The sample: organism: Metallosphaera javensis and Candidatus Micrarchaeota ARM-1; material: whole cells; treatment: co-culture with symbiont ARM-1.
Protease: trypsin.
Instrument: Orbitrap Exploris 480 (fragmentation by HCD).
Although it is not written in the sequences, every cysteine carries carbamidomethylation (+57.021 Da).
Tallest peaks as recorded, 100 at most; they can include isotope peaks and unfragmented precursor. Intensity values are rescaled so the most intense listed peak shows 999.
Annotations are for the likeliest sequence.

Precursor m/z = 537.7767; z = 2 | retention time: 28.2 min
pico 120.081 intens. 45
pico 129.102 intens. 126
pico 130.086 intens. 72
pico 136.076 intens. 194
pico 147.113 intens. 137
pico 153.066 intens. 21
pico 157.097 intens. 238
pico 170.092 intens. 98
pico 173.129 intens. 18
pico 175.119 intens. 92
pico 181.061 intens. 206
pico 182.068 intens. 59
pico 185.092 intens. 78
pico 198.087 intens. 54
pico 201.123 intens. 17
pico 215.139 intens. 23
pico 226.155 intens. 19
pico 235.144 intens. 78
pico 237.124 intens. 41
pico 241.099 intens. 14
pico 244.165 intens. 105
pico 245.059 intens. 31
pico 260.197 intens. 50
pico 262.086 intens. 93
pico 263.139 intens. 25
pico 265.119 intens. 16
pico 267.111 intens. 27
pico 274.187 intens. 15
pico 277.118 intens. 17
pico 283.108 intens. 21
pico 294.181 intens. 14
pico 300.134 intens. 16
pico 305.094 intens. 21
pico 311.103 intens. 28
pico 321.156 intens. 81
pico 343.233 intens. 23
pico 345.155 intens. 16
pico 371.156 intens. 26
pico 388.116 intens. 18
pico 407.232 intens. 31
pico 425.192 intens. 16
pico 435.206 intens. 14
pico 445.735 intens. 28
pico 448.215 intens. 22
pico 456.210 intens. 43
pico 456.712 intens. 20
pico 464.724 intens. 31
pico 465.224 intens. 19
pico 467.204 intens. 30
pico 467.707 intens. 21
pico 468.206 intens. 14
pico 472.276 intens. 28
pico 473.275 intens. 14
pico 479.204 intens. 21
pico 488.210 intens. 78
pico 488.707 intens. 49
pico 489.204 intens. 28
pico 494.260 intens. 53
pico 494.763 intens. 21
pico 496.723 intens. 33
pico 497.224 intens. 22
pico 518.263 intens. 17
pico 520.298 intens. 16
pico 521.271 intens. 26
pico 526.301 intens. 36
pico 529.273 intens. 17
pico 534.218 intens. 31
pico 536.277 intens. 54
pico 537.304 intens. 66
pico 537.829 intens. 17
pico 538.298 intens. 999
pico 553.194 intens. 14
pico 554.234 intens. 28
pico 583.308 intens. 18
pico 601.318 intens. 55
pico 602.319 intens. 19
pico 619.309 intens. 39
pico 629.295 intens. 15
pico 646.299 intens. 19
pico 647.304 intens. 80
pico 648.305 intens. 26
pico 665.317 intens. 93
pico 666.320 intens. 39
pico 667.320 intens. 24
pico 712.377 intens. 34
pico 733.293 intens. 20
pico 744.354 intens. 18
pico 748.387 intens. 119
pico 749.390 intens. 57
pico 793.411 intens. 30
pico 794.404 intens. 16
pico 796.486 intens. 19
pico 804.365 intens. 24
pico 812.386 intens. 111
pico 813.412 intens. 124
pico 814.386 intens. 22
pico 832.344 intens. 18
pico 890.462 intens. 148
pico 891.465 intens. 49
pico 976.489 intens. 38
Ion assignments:
ion	m/z
y1	147.113
y2	244.165
y7	793.411
y8	890.462
y8++	445.735
y9++	494.260
b2	185.092
y1-H2O	129.102
y1-NH3	130.086
y2-H2O	226.155
a2	157.097
internal PSGE	371.156
internal PPSGE	468.206
internal PSGEY	534.218
internal PSGEYL	647.304
immonium Y	136.076
y9++ isotope	494.763
internal PSGEYL isotope	648.305
y8 isotope	891.465
Leading candidate: SPPSGEYLPK
Estimated probability: 98%
Next best: -
Mods: none
Chemical formula: C49H75N11O16
Calculated monoisotopic mass: 1073.5393 Da
Matched intensity: 27%
Bonds covered: 5 of 9